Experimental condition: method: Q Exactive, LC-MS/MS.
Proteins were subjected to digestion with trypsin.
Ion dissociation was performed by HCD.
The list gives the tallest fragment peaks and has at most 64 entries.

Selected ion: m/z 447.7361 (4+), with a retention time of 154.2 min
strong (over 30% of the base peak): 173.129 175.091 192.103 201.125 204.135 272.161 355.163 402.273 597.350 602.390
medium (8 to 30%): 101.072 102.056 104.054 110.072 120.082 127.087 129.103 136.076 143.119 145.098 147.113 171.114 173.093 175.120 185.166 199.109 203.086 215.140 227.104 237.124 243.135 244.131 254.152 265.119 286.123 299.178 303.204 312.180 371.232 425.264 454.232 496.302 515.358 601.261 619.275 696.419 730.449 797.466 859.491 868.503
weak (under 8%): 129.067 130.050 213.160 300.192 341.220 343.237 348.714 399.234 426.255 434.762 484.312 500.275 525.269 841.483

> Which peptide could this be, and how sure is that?
1. YTPEQVAMATVTALHR (prob. 99%)

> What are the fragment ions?
597.350 y5 | 355.163 int PEQ | 136.076 immonium Y | 696.419 y6 | 175.120 y1 | 496.302 y4 | 237.124 a2 | 797.466 y7 | 868.503 y8 | 104.054 immonium M | 425.264 y3 | 312.180 y2 | 102.056 immonium E | 101.072 immonium Q | 619.275 b5 | 265.119 b2 | 299.178 y5 2+ | 601.261 b5-H2O | 454.232 int PEQV | 110.072 immonium H | 399.234 y7 2+ | 500.275 y9 2+ | 348.714 y6 2+ | 525.269 int PEQVA
Likely co-fragmented peptide: SLAVLEGASLVVGK/3 at m/z 448.27, with 147.113 y1 | 201.125 b2 | 204.135 y2 | 272.161 b3 | 303.204 y3 | 371.232 b4 | 402.273 y4 | 484.312 b5 | 515.358 y5 | 602.390 y6 | 730.449 y8 | 859.491 y9